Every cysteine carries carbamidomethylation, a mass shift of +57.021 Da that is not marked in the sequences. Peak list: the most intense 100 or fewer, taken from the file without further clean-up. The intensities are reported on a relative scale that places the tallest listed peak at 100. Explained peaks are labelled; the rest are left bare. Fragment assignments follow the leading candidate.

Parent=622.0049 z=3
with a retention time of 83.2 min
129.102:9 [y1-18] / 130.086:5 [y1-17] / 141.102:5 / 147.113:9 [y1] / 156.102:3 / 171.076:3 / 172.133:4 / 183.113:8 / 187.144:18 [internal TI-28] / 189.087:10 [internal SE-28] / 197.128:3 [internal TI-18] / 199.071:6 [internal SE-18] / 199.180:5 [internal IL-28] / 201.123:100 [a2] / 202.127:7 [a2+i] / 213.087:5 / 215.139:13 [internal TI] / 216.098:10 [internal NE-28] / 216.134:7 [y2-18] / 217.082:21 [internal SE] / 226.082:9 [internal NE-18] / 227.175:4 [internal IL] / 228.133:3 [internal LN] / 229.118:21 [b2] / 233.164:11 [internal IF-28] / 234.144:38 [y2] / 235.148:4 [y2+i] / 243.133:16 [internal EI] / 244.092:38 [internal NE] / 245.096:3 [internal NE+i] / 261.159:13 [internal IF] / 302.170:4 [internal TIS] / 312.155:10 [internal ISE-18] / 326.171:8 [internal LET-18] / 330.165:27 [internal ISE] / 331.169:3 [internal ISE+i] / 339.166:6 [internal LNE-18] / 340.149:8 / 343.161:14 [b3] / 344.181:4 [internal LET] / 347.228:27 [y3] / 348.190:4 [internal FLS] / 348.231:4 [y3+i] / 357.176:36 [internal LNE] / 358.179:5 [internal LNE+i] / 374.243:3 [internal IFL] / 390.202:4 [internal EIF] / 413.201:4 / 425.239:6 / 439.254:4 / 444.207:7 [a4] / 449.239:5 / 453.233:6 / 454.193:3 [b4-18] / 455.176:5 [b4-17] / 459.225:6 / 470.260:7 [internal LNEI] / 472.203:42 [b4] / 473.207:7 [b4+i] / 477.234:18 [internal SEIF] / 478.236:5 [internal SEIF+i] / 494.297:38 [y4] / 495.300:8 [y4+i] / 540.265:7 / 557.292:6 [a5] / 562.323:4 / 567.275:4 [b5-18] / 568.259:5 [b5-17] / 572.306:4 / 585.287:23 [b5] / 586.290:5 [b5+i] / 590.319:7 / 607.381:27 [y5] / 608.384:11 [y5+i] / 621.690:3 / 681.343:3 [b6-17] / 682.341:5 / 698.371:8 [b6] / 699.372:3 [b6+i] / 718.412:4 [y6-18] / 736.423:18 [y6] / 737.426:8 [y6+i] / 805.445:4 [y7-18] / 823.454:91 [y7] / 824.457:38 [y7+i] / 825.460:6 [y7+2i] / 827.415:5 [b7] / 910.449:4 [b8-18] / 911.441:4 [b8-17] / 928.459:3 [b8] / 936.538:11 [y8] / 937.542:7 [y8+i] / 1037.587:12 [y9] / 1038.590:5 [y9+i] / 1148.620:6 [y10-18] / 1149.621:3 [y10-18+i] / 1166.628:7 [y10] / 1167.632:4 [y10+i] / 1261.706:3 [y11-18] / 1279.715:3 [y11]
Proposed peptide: DLNEILETISEIFLSK, probability 0.99
Elemental formula: C84H138N18O29
Precursor error: +2.8 ppm
Matched intensity: 91%
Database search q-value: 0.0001
Precursor neutral mass: 1862.993 Da

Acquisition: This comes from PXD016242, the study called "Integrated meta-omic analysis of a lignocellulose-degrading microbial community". Proteolysis: trypsin. Spectra were recorded on Q Exactive using HCD fragmentation.